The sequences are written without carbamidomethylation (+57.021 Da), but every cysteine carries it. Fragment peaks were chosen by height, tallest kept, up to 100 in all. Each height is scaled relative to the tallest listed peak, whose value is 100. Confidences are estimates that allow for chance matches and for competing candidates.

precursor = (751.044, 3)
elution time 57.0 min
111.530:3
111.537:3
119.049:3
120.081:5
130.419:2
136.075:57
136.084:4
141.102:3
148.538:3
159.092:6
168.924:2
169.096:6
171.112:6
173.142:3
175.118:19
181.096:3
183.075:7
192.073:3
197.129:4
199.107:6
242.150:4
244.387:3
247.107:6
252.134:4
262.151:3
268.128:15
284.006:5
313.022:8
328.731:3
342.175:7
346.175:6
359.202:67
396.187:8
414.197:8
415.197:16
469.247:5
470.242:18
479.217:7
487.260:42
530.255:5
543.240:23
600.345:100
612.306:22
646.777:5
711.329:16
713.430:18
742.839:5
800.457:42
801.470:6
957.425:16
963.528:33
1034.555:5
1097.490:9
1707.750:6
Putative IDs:
1) (ac)-SAPTSQEPAYTLYSLIQPSR [90%]
Mods: acetylation on the N-terminus
Formula: C100H155N25O34
Theoretical neutral mass: 2250.1168 Da
Intensity explained: 66%
Source protein: Natural killer cell receptor 2B4 (CD244, Q9BZW8)
Location: 305-324
Taxon: Homo sapiens
Residues the ladder does not order: S1-L12
Peak labels: 136.08 is Y immonium; 141.10 is internal-AP-CO; 169.10 is internal-AP; 171.11 is internal-PT-CO; 175.12 is y(1); 181.10 is internal-PT-H2O; 183.08 is b(2)-H2O; 199.11 is internal-PT; 242.15 is internal-IQ; 262.15 is y(2); 342.18 is y(3)-NH3; 359.20 is y(3); 414.20 is internal-PTSQ; 469.25 is y(4)-H2O; 487.26 is y(4); 543.24 is internal-PTSQE; 600.35 is y(5); 713.43 is y(6); 800.46 is y(7); 963.53 is y(8)

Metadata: In terms of species, the sample is from Homo sapiens. The peptide ions were fragmented by HCD.